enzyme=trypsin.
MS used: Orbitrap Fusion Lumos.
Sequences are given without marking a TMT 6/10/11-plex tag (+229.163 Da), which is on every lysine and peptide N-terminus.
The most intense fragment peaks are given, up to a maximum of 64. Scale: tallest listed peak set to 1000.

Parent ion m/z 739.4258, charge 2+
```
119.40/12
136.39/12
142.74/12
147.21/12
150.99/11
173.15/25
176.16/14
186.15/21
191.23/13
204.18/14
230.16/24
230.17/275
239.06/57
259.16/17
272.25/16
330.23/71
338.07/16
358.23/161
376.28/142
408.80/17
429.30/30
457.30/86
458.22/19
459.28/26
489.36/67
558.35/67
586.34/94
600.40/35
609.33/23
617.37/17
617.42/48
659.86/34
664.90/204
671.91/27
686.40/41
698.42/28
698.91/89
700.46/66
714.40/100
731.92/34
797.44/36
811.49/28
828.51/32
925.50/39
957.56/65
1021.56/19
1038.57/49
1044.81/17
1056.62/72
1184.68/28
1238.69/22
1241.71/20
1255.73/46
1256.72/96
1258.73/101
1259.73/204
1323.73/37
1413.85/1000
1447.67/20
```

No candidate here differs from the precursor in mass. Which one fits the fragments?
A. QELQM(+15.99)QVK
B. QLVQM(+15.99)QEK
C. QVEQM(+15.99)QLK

QVEQM(+15.99)QLK, option C. Matched b and y ions stand at 2 for A, 2 for B and 8 for C.

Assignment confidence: firm, 99%
Annotation: 230.17 tag ion, 330.23 a1, 358.23 b1, 376.28 y1, 429.30 a2, 457.30 b2, 489.36 y2, 558.35 a3, 586.34 b3, 600.40 y3-17, 617.42 y3, 686.40 a4, 700.46 y4-64, 714.40 b4, 797.44 b5-64, 828.51 y5-64, 925.50 b6-64, 957.56 y6-64, 1021.56 y6, 1038.57 b7-64, 1056.62 y7-64